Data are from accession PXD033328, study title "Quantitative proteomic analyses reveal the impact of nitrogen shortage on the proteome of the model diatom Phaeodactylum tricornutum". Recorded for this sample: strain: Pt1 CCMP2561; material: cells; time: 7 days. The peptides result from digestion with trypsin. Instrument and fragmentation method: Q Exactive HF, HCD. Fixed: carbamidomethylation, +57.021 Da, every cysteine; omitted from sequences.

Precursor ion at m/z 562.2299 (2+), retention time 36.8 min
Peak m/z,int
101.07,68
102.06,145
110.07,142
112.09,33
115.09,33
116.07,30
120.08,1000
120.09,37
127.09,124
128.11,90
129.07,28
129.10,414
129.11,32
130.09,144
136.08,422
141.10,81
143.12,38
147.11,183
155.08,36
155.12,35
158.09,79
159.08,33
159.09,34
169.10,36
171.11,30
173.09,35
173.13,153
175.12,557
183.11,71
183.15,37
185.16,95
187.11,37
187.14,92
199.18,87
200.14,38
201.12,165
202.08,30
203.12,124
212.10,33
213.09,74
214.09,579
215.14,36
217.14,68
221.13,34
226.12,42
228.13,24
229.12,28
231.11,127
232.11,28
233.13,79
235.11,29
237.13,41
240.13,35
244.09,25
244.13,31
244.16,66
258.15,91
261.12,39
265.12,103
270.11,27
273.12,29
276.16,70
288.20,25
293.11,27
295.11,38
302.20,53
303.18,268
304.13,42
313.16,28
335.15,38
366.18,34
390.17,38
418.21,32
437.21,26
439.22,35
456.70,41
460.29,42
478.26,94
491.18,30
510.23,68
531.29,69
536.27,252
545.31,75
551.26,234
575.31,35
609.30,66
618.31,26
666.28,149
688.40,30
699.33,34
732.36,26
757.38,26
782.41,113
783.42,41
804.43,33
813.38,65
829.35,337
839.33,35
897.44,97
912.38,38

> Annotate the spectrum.
175.12 (y1 +R) | 437.21 (y3 +FD) | 551.26 (y4 +N) | 666.28 (y5 +D) | 829.35 (y6 +Y) | 295.11 (b2 +FM(ox)) | 158.09 (y1-NH3) | 273.12 (y2-NH3) | 912.38 (y7-CH4SO) | 112.09 (Imm-R-NH3) | 120.08 (Imm-F) | 129.11 (Imm-R) | 136.08 (Imm-Y)

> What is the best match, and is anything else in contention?
FM(ox)YDNFDR
Confidence: 0.99

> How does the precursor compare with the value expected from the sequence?
The expected m/z is 562.2293, making the error +1.1 ppm.